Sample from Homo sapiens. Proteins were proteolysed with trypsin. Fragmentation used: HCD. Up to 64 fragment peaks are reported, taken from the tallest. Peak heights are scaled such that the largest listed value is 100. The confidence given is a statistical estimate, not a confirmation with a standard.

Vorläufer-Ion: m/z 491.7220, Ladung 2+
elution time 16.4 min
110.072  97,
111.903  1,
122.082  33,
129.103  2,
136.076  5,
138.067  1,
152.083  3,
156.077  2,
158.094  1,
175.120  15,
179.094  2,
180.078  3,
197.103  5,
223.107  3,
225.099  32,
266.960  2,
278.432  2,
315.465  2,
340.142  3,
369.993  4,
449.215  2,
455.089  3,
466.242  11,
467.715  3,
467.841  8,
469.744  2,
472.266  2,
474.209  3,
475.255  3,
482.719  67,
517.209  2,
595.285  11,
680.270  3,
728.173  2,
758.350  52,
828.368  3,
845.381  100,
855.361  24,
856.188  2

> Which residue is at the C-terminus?
Arginine, i.e. R.

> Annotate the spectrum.
175.120 y1+ +R, 466.242 y3+ +YQ, 595.285 y4+ +E, 758.350 y5+ +Y, 845.381 y6+ +S, 225.099 b2+ +HS, 517.209 b4+ +YE, 680.270 b5+ +Y, 158.094 y1-NH3+, 449.215 y3-NH3+, 197.103 a2+, 482.719 precursor-H2O++, 110.072 Imm-H, 136.076 Imm-Y

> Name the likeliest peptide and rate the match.
HSYEYQR - 99%

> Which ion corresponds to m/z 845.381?
The signal at m/z 845.381 is annotated y6+: the last 6 residues (SYEYQR), charge 1+.